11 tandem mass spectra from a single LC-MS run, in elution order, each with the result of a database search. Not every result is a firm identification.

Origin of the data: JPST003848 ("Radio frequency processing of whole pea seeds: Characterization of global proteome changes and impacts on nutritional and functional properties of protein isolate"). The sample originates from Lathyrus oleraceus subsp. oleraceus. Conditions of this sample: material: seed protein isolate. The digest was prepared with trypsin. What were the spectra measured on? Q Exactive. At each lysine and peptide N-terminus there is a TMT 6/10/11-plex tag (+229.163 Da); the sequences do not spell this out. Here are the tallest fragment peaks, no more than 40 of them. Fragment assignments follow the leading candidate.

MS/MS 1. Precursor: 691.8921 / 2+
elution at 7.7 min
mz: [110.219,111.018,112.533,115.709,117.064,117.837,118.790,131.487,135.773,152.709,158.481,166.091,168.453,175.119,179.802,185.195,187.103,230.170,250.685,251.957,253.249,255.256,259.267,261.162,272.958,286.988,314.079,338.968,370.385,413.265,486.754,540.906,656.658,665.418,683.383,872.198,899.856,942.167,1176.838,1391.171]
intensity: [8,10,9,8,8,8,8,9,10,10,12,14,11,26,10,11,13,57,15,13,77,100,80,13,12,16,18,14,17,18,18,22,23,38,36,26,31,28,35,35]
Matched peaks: nothing assigned
Potential peptides: no confident match

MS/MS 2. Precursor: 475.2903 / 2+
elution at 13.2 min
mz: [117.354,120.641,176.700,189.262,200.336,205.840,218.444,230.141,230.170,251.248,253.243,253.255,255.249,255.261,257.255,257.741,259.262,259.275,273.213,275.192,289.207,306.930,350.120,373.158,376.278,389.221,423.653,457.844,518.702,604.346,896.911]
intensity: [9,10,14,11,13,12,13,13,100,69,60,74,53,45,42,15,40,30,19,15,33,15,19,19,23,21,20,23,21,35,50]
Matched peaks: nothing assigned
Potential peptides: unassigned

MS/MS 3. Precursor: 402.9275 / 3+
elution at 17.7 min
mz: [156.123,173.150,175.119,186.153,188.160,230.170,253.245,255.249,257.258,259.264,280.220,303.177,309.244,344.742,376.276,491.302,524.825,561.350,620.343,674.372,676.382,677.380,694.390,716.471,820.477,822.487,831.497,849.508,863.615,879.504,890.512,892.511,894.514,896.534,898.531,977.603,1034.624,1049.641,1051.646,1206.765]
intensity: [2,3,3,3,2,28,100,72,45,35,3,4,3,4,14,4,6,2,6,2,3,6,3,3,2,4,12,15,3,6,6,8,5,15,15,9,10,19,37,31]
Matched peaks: nothing assigned
Potential peptides: no confident match

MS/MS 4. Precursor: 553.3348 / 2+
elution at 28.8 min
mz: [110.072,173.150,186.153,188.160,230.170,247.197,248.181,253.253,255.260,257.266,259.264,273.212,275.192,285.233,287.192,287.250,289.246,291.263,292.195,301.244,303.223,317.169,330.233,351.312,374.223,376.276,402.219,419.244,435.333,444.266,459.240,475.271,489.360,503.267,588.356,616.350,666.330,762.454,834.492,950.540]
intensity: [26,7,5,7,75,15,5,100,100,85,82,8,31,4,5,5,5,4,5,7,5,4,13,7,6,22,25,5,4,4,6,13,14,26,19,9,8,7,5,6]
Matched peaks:
376.28	y1 +K
444.27	b2 +VD
301.24	a1
230.17	whole tag
Potential peptides:
1. VDAAGSK, outside chance, 15%
2. GGTVGEK, outside chance, 15%
3. something unlisted, favoured, 70%
Another sequence also explains some of the peaks.

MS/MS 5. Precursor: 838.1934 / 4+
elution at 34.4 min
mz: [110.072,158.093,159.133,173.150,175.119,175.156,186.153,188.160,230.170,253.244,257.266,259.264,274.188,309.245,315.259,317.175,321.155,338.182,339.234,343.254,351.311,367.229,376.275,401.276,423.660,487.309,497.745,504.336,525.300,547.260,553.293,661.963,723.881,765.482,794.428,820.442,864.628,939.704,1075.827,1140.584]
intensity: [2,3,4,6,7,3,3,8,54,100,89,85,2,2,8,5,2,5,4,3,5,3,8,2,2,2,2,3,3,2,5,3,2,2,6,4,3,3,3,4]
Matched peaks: nothing assigned
Potential peptides: no confident match

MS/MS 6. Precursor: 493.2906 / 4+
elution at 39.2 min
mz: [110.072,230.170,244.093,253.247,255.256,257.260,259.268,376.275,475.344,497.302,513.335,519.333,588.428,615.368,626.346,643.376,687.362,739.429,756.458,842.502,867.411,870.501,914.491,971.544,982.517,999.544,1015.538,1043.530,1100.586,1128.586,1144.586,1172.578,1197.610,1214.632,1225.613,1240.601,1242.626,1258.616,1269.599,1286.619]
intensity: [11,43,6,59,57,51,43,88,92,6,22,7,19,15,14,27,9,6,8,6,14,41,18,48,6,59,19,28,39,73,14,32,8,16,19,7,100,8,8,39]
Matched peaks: nothing assigned
Potential peptides: not identified

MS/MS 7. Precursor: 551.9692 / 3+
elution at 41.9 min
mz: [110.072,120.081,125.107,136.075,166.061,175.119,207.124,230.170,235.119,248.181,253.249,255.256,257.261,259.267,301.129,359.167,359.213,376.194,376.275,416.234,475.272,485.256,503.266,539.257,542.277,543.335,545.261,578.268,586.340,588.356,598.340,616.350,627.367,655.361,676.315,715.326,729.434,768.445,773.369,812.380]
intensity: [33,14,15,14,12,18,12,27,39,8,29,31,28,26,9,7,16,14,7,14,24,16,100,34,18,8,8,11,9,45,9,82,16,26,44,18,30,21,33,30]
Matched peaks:
175.12	y1 +R
376.19	y6^2
616.35	b3 +TER
359.21	b4^2 +T
598.34	b3-H2O
588.36	a3
136.08	imm(Y)
230.17	whole tag
Potential peptides:
1. TERTVSGYARER, outside chance, 30%
2. something unlisted, favoured, 70%

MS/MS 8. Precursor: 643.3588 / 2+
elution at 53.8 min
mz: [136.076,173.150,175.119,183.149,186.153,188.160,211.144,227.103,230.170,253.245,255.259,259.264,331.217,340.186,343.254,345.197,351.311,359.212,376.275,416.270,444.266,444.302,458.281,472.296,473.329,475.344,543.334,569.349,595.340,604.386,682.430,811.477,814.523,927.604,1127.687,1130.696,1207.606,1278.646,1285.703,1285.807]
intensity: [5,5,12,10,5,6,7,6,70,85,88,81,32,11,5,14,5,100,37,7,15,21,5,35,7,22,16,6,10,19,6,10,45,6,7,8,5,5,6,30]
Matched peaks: nothing assigned
Potential peptides: no reliable match

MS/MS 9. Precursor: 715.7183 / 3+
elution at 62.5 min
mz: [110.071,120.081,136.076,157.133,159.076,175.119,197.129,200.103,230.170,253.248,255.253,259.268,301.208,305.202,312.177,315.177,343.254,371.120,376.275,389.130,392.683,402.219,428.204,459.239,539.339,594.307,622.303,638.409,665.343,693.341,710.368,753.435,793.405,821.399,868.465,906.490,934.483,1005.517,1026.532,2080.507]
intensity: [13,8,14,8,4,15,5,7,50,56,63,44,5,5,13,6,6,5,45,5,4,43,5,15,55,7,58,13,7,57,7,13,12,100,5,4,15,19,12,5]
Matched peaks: nothing assigned
Potential peptides: none found

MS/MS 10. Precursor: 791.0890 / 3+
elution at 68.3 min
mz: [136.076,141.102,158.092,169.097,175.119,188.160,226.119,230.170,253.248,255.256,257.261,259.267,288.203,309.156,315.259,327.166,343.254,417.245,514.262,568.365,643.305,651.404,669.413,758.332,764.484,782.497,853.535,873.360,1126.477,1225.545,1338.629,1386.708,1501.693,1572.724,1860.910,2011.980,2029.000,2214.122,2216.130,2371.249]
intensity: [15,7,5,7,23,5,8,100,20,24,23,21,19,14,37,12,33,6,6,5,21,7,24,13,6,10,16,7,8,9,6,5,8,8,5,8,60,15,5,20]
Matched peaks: nothing assigned
Potential peptides: not identified

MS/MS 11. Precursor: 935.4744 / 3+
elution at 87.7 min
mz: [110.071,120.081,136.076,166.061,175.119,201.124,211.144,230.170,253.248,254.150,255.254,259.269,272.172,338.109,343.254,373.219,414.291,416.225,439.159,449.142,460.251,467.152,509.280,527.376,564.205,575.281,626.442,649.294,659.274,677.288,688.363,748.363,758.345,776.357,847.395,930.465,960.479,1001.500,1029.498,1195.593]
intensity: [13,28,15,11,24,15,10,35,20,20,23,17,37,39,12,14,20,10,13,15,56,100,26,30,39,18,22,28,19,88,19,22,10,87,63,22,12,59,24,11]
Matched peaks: nothing assigned
Potential peptides: no reliable match